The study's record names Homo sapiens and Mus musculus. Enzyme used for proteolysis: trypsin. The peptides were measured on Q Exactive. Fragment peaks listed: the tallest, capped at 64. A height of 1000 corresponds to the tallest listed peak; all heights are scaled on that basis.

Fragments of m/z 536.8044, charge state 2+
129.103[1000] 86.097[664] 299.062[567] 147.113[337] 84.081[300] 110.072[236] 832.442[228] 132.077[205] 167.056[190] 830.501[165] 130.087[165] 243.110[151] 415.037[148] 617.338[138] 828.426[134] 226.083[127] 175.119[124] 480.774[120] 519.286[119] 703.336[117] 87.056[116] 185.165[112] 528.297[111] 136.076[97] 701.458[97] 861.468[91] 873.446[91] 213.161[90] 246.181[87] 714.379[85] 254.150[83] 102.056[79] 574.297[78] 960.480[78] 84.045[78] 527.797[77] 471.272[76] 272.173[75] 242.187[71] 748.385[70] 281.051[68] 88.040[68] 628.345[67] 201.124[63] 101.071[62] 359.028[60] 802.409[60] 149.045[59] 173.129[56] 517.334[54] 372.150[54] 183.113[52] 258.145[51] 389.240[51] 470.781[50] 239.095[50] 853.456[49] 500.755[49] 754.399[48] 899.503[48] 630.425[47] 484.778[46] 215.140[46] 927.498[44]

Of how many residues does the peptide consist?
Peptide length = 9 residues.

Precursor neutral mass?
1071.594 Da, found by subtracting 1.00728 from the m/z and multiplying the difference by 2.

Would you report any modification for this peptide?
No modifications to list.

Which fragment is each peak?
129.10  y1-H2O
86.10  imm(L/I)
147.11  y1
84.08  imm(K-NH3)
830.50  y7
130.09  y1-NH3
243.11  b2
226.08  b2-NH3
87.06  a1
528.30  precursor-NH3^2
701.46  y6
102.06  imm(E)
84.05  imm(E-H2O)
527.80  precursor-H2O^2
471.27  y8-NH3^2
101.07  imm(Q)
517.33  y4
372.15  b3
258.15  y2-H2O
389.24  y3
470.78  y8-H2O^2
630.43  y5

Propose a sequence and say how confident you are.
NQEAIKLEK (0.99)
Probably co-isolated: ISAVESQPSR/2 at m/z 537.28, with y1 175.12, b2 201.12, y5 574.30, y6 703.34, y7 802.41, y8 873.45, y9 960.48